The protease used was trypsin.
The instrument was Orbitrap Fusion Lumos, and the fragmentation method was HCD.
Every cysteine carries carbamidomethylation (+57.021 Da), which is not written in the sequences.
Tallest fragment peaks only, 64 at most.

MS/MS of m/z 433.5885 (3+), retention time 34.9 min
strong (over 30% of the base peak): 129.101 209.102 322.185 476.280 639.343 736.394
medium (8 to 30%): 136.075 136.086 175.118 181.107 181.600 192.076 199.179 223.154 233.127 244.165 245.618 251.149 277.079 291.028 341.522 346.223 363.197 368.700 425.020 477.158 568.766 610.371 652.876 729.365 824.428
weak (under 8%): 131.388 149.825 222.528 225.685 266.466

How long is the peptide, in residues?
A total of 11 residues.

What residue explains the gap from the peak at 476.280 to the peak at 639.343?
That is a gap of 163.063, so it matches tyrosine (Y) (residue mass 163.063).

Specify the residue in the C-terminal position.
It is arginine (R).

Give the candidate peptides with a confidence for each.
1) AHLLKPYLTSR, 0.99

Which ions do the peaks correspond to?
immonium Y: 136.075
y1: 175.118
a2: 181.107
b2: 209.102
internal HL-CO: 223.154
internal HL: 251.149
b3: 322.185
y3: 363.197
y6 2+: 368.700
y4: 476.280
y5: 639.343
y6: 736.394

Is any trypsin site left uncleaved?
No missed sites.

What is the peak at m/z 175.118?
m/z 175.118 is due to y1, that is, the last residue (R), charge 1+.

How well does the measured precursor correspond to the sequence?
A theoretical m/z of 433.5908 puts the error at -5.4 ppm.